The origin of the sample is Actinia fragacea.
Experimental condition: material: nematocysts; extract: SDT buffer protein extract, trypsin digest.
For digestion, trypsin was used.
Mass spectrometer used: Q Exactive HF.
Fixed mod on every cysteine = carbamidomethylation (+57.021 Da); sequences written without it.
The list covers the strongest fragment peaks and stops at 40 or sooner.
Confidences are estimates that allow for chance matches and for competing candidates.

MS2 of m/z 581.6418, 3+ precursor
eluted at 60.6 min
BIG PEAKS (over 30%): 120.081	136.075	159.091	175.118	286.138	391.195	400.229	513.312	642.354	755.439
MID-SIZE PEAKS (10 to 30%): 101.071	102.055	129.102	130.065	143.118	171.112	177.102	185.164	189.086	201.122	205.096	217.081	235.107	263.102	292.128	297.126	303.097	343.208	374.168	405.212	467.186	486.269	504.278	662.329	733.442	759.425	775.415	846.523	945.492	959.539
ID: QYVLPDGSQIEIGPAR (confident)
PTMs: none | Formula: C77H123N21O25 | Theoretical neutral mass: 1741.8999 Da | Precursor mass error: +2.1 ppm | Matched intensity: 51%
Peak assignments:
175.12 y1
343.21 y3
400.23 y4
513.31 y5
642.35 y6
755.44 y7
292.13 b2
391.20 b3
504.28 b4
374.17 b3-NH3
486.27 b4-H2O
101.07 a1
143.12 internal IG-CO
171.11 internal IG
102.06 immonium E
136.08 immonium Y